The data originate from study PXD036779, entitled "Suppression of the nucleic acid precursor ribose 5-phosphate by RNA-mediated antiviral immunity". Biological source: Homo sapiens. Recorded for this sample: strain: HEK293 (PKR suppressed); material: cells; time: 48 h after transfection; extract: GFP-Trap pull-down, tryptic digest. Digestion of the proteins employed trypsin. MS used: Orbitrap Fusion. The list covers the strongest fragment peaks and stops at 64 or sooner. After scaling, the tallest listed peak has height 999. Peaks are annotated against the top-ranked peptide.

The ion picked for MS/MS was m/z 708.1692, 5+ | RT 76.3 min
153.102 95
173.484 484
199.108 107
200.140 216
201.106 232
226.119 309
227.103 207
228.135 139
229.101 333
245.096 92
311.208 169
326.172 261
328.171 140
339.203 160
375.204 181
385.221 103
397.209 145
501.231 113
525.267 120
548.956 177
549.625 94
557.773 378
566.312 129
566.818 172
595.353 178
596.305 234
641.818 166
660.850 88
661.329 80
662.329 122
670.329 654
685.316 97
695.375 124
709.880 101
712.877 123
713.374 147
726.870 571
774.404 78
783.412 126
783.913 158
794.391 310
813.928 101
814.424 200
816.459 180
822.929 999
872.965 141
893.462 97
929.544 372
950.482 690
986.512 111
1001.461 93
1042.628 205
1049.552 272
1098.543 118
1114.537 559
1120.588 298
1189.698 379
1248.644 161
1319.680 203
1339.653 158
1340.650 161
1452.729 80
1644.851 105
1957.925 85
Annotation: 385.221 is y3 | 794.391 is y7 | 893.462 is y8 | 950.482 is y9 | 1049.552 is y10 | 1120.588 is y11 | 1248.644 is y12 | 1319.680 is y13 | 709.880 is y14 2+ | 774.404 is y15 2+ | 1644.851 is y16 | 822.929 is y16 2+ | 548.956 is y16 3+ | 986.512 is y19 2+ | 245.096 is b2 | 1001.461 is b8 | 501.231 is b8 2+ | 1114.537 is b9 | 557.773 is b9 2+ | 641.818 is b11 2+ | 1339.653 is b12 | 670.329 is b12 2+ | 1452.729 is b13 | 726.870 is b13 2+ | 783.412 is b14 2+ | 813.928 is y16-H2O 2+ | 661.329 is b12-H2O 2+ | 695.375 is p-CH4SO 5+ | 199.108 is internal PE-CO | 201.106 is internal PM-CO | 226.119 is internal PAG | 227.103 is internal PE | 228.135 is internal AVG | 229.101 is internal PM | 326.172 is internal VPE | 328.171 is internal PMV | 339.203 is internal QLP | 397.209 is internal PEVA | 525.267 is internal PEVAQ | 596.305 is internal PEVAQA | 783.913 is b14 2+ isotope | 1340.650 is b12 isotope
Likeliest peptide: M[+15.9949]PYLSHQQLPAGILPMVPEVAQAVGVSQGHHTK (firm)
Formula: C157H250N44O45S2 | Mass error: +0.8 ppm | Share of listed intensity explained: 71% | Cleavages seen: 18 of 32 | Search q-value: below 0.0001 | Source protein: Double-stranded RNA-binding protein Staufen homolog 1 (STAU1, O95793) | Taxon: Homo sapiens | Order taken from the database: M1-P2, Y3-Q8, P10-A11, P15-V17, S27-H30, H31-K33